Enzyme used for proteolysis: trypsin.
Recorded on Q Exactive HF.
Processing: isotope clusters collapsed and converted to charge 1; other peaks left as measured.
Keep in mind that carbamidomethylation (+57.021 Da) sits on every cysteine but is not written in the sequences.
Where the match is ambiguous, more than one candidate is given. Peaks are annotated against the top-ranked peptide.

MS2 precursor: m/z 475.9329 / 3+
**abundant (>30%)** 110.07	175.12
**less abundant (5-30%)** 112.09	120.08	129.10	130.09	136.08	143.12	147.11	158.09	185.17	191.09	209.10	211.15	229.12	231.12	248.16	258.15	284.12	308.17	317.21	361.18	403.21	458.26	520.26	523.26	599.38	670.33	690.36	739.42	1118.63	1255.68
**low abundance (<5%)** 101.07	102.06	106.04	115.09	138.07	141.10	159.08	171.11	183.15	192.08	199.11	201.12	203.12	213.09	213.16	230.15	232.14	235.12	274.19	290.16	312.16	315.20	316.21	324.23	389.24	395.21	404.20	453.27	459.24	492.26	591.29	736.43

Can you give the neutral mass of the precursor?
The value is 1424.777 Da, the product of (m/z − 1.00728) and 3.

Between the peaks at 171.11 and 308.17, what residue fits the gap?
The difference is 137.06, which corresponds to histidine (H), residue mass 137.06.

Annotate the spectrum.
110.07,H immonium
599.38,y(5)
129.10,y(1)-H2O
147.11,y(1)
308.17,b(3)
130.09,y(1)-NH3
520.26,b(5)
1118.63,y(10)
690.36,b(7)
209.10,int AH
143.12,a(2)
258.15,y(2)-H2O
284.12,int PDA
211.15,int PL
1255.68,y(11)
213.09,int PD
235.12,int HP
171.11,b(2)
290.16,b(3)-H2O
389.24,y(3)
183.15,int PL-CO
492.26,a(5)
102.06,E immonium
591.29,b(6)
324.23,int PLL
453.27,int PLLE
736.43,y(6)

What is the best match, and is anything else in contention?
VAHPDAVHPLLEK
Estimated confidence: 99%

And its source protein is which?
Molecular chaperone Hsp90 (SRIMR7_16025, A0ABY3Z5E6), residues 587 to 599.

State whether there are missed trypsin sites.
No missed cleavages.

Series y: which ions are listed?
y1, y3, y5, y6, y10 and y11.

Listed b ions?
b2, b3, b5, b6 and b7.